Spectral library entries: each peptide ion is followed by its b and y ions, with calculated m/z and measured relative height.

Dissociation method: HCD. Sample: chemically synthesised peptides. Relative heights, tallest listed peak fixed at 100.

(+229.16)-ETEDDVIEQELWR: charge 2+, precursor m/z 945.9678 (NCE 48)
<pre>
175.119 / 49 [y1]
359.213 / 37 [b1]
361.198 / 12 [y2]
460.260 / 10 [b2]
474.282 / 12 [y3]
589.303 / 10 [b3]
603.325 / 2 [y4]
704.330 / 19 [b4]
731.383 / 6 [y5]
819.357 / 100 [b5]
860.426 / 2 [y6]
918.425 / 25 [b6]
973.510 / 2 [y7]
1031.509 / 4 [b7]
1072.579 / 5 [y8]
1160.552 / 2 [b8]
1187.605 / 3 [y9]
</pre>

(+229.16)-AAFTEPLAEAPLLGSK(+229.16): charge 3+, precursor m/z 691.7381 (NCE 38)
<pre>
301.207 / 6 [b1]
372.244 / 8 [b2]
376.276 / 32 [y1]
422.279 / 8 [y6 2+]
463.308 / 24 [y2]
519.313 / 16 [b3]
520.329 / 100 [y3]
620.361 / 18 [b4]
633.413 / 41 [y4]
746.497 / 10 [y5]
749.403 / 98 [b5]
843.550 / 44 [y6]
846.456 / 5 [b6]
914.587 / 4 [y7]
959.540 / 19 [b7]
1030.577 / 6 [b8]
1114.667 / 1 [y9]
1159.620 / 8 [b9]
1230.657 / 7 [b10]
</pre>

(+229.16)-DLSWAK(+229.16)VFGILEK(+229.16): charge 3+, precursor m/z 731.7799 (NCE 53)
<pre>
345.197 / 100 [b1]
376.276 / 30 [y1]
458.281 / 28 [b2]
505.318 / 14 [y2]
545.313 / 42 [b3]
580.347 / 11 [b6 2+]
618.402 / 10 [y3]
629.882 / 3 [b7 2+]
703.416 / 17 [b8 2+]
731.393 / 15 [b4]
731.927 / 2 [b9 2+]
788.508 / 5 [y5]
802.430 / 14 [b5]
935.576 / 3 [y6]
</pre>

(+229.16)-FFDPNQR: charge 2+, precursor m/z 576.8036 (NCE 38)
<pre>
175.119 / 11 [y1]
303.178 / 2 [y2]
377.239 / 10 [b1]
514.273 / 100 [y4]
524.307 / 7 [b2]
639.334 / 55 [b3]
776.369 / 1 [y6]
850.430 / 2 [b5]
</pre>

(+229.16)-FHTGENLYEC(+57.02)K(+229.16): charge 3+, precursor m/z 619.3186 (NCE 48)
<pre>
257.652 / 63 [b2 2+]
308.176 / 33 [b3 2+]
336.687 / 41 [b4 2+]
376.276 / 62 [y1]
377.239 / 100 [b1]
401.208 / 36 [b5 2+]
458.230 / 25 [b6 2+]
514.298 / 92 [b2]
536.306 / 63 [y2]
615.345 / 16 [b3]
665.349 / 36 [y3]
672.367 / 14 [b4]
801.409 / 15 [b5]
828.412 / 12 [y4]
915.452 / 11 [b6]
</pre>

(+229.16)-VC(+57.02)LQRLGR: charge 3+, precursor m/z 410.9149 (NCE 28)
<pre>
173.116 / 6 [y3 2+]
175.119 / 27 [y1]
232.140 / 34 [y2]
251.166 / 7 [y4 2+]
315.196 / 7 [y5 2+]
329.239 / 29 [b1]
345.224 / 67 [y3]
371.738 / 8 [y6 2+]
443.760 / 53 [b5 2+]
451.753 / 31 [y7 2+]
489.269 / 100 [b2]
500.302 / 8 [b6 2+]
528.813 / 40 [b7 2+]
602.353 / 34 [b3]
730.412 / 5 [b4]
</pre>

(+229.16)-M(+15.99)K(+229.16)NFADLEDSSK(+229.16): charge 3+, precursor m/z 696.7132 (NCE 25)
<pre>
367.735 / 4 [b2 2+]
376.276 / 7 [y1]
377.206 / 4 [b1]
463.308 / 10 [y2]
498.291 / 10 [b4 2+]
533.810 / 20 [b5 2+]
550.340 / 39 [y3]
591.323 / 100 [b6 2+]
647.865 / 21 [b7 2+]
665.367 / 29 [y4]
712.386 / 31 [b8 2+]
769.900 / 48 [b9 2+]
794.409 / 23 [y5]
813.416 / 9 [b10 2+]
856.467 / 6 [y11 2+]
907.493 / 58 [y6]
1022.520 / 13 [y7]
1093.557 / 6 [y8]
</pre>

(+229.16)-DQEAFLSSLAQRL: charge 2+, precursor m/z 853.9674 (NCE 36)
<pre>
132.102 / 7 [y1]
288.203 / 10 [y2]
345.197 / 100 [b1]
416.262 / 7 [y3]
473.256 / 28 [b2]
487.299 / 14 [y4]
600.383 / 6 [y5]
602.298 / 63 [b3]
673.335 / 65 [b4]
687.415 / 8 [y6]
774.447 / 29 [y7]
788.420 / 24 [b12 2+]
820.404 / 73 [b5]
887.531 / 16 [y8]
933.488 / 31 [b6]
1020.520 / 19 [b7]
1034.599 / 19 [y9]
1105.636 / 29 [y10]
1107.552 / 17 [b8]
1220.636 / 7 [b9]
1234.679 / 12 [y11]
1291.673 / 8 [b10]
1362.738 / 27 [y12]
1419.732 / 5 [b11]
</pre>

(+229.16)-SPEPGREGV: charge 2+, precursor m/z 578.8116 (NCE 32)
<pre>
118.086 / 3 [y1]
175.108 / 7 [y2]
304.150 / 3 [y3]
317.202 / 69 [b1]
420.714 / 2 [y8 2+]
427.240 / 22 [b6 2+]
491.761 / 11 [b7 2+]
520.272 / 7 [b8 2+]
543.298 / 100 [b3]
614.326 / 83 [y6]
697.372 / 6 [b5]
840.421 / 56 [y8]
</pre>